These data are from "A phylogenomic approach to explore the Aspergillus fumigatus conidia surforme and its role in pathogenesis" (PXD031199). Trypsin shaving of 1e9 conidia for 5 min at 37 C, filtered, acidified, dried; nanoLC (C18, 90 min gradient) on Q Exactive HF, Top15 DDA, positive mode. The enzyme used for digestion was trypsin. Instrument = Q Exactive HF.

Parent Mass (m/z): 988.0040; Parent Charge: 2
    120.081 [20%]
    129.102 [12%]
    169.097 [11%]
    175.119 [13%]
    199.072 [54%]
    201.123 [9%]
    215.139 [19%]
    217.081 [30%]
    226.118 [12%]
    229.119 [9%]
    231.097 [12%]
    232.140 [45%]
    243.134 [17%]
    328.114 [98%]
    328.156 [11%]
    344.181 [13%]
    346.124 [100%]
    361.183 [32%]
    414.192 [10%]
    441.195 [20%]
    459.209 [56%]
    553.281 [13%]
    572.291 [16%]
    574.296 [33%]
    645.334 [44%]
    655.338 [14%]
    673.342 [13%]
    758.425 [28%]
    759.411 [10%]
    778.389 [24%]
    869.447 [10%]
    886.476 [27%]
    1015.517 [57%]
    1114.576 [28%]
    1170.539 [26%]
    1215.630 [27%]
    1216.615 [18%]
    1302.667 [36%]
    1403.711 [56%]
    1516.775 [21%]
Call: DTELLTSTVEQIANVEGR
ID confidence: confident, 99%
Monoisotopic mass: 1973.9906 Da | Share of listed intensity explained: 85% | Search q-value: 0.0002 | Order not fixed by the main ion series: D1-T2, N14-V15
Ion assignments: 175.119 [y1], 199.072 [b2-H2O], 201.123 [internal TV], 215.139 [internal LT], 217.081 [b2], 229.119 [internal VE], 231.097 [internal TE], 232.140 [y2], 243.134 [internal EL], 328.114 [b3-H2O], 344.181 [internal TEL], 346.124 [b3], 361.183 [y3], 441.195 [b4-H2O], 459.209 [b4], 572.291 [b5], 574.296 [y5], 645.334 [y6], 655.338 [b6-H2O], 673.342 [b6], 758.425 [y7], 869.447 [y8-NH3], 886.476 [y8], 1015.517 [y9], 1114.576 [y10], 1215.630 [y11], 1302.667 [y12], 1403.711 [y13], 1516.775 [y14]